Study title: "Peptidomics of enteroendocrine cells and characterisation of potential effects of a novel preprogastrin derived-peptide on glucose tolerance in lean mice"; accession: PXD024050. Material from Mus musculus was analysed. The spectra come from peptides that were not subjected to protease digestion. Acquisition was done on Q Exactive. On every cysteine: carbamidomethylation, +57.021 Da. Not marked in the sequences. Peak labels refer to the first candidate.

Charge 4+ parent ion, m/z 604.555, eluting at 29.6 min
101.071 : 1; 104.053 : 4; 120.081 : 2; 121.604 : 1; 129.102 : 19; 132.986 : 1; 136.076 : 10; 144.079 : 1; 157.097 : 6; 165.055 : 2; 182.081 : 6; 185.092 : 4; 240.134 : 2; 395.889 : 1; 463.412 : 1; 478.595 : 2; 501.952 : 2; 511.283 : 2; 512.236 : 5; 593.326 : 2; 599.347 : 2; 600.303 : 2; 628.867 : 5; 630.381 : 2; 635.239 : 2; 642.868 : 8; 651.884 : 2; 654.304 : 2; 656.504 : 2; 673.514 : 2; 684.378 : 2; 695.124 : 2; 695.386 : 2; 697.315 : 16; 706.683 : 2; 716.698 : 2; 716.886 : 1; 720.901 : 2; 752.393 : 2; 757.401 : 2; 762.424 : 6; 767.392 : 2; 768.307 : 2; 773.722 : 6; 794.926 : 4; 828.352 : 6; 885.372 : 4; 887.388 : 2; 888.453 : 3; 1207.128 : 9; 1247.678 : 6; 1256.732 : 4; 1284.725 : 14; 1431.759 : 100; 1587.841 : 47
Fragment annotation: {"immonium Q": 101.071, "immonium M": 104.053, "immonium Y": 136.076, "a2": 157.097, "y1": 182.081, "b2": 185.092, "b11^3": 395.889, "y4": 512.236, "b11^2": 593.326, "precursor-NH3^4": 600.303, "b12^2": 642.868, "y6": 697.315, "y19^3": 706.683, "b14-NH3^2": 757.401, "y7": 828.352, "y8": 885.372, "b17^2": 888.453, "a12": 1256.732, "b12": 1284.725, "b13": 1431.759, "b15": 1587.841}
Candidate peptides:
* PSIVGRPRHQGVM[Oxidation]VGMGQKDSY: confident
PTMs: oxidation on M13
Chemical formula: C102H167N33O31S2
Calculated mass: 2414.1947 Da
Intensity explained: 71%
Bond coverage: 11 of 21
Order taken from the database: P1-S2, V4-G11, K19-S21